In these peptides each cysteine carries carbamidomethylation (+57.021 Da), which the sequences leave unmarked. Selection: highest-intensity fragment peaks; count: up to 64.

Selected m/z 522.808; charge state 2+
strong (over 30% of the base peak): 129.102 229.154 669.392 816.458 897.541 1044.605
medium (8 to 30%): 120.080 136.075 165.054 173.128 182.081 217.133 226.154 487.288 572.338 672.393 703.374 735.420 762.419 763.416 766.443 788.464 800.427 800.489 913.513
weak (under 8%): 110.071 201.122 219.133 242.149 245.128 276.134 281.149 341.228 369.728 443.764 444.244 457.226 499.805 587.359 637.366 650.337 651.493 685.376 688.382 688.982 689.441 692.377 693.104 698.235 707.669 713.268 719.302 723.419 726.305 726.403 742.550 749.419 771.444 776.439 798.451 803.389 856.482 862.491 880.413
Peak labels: y2 (229.154), y6 (672.393), y7 (800.489), y8 (897.541), b2 (245.128), b6 (703.374), b7 (816.458), b8 (913.513), b6-H2O (685.376), b7-H2O (798.451), a2 (217.133), a7 (788.464), p (1044.605), int SKDI (444.244), int PKSKDI (669.392), immonium F (120.080)
Sequences that fit:
  FPKSKDIPL: 99%
Formula: C50H81N11O13 | Explained intensity: 54% | Bond coverage: 6 of 8 | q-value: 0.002 | From protein: Rho GTPase-activating protein 25 (ARHGAP25, P42331) | Order not shown by the fragments: S4-D6

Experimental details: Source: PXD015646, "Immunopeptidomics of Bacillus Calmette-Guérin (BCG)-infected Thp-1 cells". Recorded for this sample: organism: Homo sapiens infected with Mycobacterium bovis BCG; strain: THP-1; material: macrophage-like cells (PMA-differentiated); treatment: infection with BCG-GFP; extract: HLA class I-bound peptides (W6/32 immunoprecipitation); fraction: pooled odd HPLC fractions. A protease was not used on the sample before the peptides were measured. The instrument in this experiment was Orbitrap Fusion Lumos.